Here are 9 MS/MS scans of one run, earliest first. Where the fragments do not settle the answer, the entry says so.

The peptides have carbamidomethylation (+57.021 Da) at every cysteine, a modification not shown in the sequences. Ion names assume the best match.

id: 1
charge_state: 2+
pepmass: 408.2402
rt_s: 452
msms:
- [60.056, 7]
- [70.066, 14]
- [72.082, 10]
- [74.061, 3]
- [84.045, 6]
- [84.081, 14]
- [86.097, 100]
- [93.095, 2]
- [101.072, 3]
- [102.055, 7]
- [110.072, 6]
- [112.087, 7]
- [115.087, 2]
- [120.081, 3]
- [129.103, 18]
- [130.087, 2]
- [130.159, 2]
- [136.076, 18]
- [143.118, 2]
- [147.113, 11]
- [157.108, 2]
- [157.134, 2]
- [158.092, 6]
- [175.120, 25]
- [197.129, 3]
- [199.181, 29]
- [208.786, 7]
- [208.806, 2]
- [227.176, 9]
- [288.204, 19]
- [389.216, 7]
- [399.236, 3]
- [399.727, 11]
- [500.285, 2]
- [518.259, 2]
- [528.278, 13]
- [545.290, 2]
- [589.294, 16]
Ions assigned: none made
Top candidate: no peptide assigned

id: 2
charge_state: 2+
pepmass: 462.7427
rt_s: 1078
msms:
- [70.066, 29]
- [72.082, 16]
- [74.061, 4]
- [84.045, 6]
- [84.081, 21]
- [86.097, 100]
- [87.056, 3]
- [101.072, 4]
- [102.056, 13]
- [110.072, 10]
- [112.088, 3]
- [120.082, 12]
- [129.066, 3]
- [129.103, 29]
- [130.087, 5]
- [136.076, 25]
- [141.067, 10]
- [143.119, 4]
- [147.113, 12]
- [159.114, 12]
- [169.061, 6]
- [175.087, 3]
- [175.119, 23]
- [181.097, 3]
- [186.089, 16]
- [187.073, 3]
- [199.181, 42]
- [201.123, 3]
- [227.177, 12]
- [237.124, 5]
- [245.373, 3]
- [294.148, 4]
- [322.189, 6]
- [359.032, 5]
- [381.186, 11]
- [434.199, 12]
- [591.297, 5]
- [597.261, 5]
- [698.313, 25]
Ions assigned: imm. T 74.061 | imm. L/I 86.097 | imm. R-NH3 112.088 | imm. Y 136.076 | y1 175.119 | a2 199.181 | b2 227.177 | y4 434.199 | y5 597.261 | y6 698.313
Top candidate: LITYGSDR (confidence 70%)

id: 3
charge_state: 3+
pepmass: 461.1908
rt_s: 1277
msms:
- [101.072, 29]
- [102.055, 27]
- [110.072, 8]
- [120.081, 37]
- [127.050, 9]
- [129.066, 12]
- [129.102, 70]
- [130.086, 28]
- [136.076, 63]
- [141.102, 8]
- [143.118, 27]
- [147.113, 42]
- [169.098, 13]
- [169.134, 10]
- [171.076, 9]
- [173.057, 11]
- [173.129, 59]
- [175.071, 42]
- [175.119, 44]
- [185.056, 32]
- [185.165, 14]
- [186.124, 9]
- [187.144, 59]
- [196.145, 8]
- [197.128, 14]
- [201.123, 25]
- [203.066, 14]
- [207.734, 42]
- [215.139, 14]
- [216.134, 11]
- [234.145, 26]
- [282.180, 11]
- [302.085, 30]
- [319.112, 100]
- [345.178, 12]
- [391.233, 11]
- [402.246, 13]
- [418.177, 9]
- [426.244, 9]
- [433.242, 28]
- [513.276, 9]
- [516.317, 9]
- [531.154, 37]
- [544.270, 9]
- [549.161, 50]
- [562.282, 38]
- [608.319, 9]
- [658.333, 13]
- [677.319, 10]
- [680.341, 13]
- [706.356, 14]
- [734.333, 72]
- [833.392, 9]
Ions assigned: none made
Top candidate: no reliable match

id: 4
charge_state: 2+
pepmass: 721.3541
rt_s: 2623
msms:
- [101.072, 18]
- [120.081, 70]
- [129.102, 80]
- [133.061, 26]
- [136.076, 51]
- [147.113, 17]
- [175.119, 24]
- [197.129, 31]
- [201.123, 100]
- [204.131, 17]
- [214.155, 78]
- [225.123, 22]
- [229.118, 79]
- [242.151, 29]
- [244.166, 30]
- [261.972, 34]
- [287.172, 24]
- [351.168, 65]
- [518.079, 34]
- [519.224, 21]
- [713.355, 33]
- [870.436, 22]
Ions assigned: a1 101.072 | y1-H2O 129.102 | imm. Y 136.076 | y1 147.113 | y2 204.131 | a2 214.155 | b2-NH3 225.123 | b2 242.151 | y3-CH4SO 287.172 | y3 351.168 | y8 870.436
Top candidate: QLGDGTYGSVLM[+15.9949]GK (confidence 80%)

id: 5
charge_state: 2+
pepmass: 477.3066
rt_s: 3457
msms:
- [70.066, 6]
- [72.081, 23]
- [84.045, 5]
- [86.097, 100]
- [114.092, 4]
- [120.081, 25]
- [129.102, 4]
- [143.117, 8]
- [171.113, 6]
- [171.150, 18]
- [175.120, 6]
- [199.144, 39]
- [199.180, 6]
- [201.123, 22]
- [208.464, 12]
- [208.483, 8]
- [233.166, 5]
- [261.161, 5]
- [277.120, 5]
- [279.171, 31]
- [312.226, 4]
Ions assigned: none made
Top candidate: unknown

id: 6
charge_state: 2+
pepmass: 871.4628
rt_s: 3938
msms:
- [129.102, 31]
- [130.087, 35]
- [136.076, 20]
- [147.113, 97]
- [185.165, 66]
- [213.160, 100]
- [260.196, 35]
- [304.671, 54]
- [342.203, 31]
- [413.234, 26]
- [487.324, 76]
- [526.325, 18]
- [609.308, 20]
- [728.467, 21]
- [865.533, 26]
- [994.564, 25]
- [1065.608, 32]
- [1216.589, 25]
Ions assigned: none made
Top candidate: unidentified

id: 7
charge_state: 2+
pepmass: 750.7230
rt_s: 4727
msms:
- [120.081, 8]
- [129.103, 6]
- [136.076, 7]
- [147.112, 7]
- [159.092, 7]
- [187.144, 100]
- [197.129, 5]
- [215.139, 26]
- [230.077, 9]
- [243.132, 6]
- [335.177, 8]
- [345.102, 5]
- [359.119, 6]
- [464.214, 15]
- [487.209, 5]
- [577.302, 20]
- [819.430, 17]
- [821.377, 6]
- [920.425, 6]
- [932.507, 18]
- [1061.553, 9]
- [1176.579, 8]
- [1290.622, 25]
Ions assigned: none made
Top candidate: unassigned

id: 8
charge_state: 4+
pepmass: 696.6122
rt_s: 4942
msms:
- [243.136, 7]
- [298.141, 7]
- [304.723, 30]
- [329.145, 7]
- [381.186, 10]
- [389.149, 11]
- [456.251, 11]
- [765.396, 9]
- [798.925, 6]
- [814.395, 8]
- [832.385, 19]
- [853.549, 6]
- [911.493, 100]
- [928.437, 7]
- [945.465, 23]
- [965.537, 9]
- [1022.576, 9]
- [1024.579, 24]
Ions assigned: none made
Top candidate: no reliable match

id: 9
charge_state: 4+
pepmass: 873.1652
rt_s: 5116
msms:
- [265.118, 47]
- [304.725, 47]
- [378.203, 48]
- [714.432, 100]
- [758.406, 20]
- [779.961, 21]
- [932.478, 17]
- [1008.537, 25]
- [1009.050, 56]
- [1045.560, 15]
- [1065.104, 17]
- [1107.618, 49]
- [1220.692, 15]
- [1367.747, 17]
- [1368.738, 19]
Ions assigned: none made
Top candidate: no reliable match

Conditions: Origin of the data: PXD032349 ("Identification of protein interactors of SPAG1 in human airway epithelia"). The sample material stems from Homo sapiens. Digested with trypsin. Data were collected with HCD fragmentation on Q Exactive HF.